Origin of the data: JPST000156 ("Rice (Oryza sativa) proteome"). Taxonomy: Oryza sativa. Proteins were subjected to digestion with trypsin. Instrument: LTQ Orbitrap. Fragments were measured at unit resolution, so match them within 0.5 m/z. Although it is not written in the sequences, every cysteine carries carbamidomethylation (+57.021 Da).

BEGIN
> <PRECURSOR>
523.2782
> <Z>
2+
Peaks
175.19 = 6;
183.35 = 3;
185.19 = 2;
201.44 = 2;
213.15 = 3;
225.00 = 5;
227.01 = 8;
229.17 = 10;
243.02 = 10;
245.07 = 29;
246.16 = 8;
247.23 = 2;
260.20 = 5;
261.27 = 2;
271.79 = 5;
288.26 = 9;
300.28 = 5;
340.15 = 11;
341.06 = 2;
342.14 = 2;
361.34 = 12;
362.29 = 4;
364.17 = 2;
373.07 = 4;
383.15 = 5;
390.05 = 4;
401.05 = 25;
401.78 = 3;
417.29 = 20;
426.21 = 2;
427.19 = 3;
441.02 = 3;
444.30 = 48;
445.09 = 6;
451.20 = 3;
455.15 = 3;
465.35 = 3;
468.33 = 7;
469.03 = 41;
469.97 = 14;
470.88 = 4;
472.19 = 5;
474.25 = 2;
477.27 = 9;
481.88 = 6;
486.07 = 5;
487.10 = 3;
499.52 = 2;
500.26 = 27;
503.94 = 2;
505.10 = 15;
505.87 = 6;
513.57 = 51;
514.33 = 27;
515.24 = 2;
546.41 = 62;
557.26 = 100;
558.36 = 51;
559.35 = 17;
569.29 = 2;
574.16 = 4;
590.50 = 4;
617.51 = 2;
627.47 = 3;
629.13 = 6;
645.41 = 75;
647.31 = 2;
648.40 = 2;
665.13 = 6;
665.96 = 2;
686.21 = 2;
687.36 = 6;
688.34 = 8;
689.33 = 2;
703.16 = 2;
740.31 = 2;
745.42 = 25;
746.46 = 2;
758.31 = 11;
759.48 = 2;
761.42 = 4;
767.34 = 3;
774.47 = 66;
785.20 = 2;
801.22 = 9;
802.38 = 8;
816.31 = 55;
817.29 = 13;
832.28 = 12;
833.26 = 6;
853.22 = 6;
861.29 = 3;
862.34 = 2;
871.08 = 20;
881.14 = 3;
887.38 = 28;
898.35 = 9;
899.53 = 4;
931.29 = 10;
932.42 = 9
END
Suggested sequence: SALEVEEIR, secure
PTMs: none
Monoisotopic mass: 1044.5451 Da
Precursor mass error: -3.1 ppm
Intensity explained: 33%
Cleavages seen: 7 of 8
Order not shown by the fragments: S1-A2
Marked peaks: [(645.41, "y5"), (774.47, "y6"), (546.41, "y4"), (444.30, "y7^2"), (887.38, "y7"), (500.26, "b5"), (401.05, "b4"), (417.29, "y3"), (758.31, "b7"), (288.26, "y2"), (175.19, "y1"), (383.15, "b4-H2O"), (740.31, "b7-H2O"), (759.48, "b7 M+1")]